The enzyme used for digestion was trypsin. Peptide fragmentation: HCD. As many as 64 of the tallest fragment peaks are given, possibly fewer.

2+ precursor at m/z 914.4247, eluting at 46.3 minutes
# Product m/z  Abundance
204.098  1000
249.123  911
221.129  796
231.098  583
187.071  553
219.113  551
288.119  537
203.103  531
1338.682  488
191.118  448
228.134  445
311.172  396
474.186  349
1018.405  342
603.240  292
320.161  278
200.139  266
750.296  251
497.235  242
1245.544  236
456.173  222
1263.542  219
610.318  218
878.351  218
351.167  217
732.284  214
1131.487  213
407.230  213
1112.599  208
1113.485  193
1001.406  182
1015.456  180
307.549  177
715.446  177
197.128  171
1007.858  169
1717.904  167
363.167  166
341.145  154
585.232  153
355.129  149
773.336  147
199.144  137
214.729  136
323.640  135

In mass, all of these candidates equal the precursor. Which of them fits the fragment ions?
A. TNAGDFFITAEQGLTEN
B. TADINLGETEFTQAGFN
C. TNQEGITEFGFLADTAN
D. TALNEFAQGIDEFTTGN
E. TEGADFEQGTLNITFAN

(E)
b and y ion matches: 0 for A, 1 for B, 1 for C, 0 for D and 8 for E.

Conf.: 0.99
Fragment annotation:
m/z 204.10: y2
m/z 351.17: y3
m/z 231.10: b2
m/z 288.12: b3
m/z 474.19: b5
m/z 750.30: b7
m/z 878.35: b8
m/z 1263.54: b12
m/z 187.07: y2-NH3
m/z 341.15: b4-H2O
m/z 456.17: b5-H2O
m/z 603.24: b6-H2O
m/z 732.28: b7-H2O
m/z 1018.41: b10-H2O
m/z 1131.49: b11-H2O
m/z 1245.54: b12-H2O
m/z 203.10: a2
m/z 191.12: FA-CO internal
m/z 200.14: LN-CO internal
m/z 219.11: FA internal
m/z 221.13: TF-CO internal
m/z 228.13: LN internal
m/z 249.12: TF internal
m/z 320.16: TFA internal